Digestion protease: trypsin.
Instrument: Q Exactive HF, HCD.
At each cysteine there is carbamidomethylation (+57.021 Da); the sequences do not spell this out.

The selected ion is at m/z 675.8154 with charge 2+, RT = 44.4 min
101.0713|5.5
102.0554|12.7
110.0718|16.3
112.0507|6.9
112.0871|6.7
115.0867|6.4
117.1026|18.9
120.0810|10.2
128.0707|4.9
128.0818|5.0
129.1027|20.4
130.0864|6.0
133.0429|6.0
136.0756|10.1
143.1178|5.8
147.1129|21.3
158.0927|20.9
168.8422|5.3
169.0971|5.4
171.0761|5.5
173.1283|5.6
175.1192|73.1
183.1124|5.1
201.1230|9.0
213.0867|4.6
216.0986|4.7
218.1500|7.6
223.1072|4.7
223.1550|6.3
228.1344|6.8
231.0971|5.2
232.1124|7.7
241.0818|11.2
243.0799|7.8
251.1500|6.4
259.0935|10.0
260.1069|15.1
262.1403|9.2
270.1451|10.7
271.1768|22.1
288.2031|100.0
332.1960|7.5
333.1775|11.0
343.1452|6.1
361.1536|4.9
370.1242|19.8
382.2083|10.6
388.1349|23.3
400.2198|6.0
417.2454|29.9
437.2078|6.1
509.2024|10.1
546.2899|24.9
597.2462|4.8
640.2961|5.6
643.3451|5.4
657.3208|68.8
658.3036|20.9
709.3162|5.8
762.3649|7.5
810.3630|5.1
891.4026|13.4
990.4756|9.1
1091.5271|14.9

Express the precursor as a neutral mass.
1349.616 Da, where the mass equals 2 times (m/z − 1.00728).

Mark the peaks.
mz,ion
147.11,y1 +K
262.14,y2 +D
333.18,y3 +A
762.36,y7
891.40,y8 +E
990.48,y9 +V
1091.53,y10 +T
260.11,b2 +VC
361.15,b3 +T
129.10,y1-H2O
130.09,y1-NH3
343.15,b3-H2O
232.11,a2
102.06,imm E
133.04,imm C(cam)

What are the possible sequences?
VCTVEDNSLADK
ID confidence: confident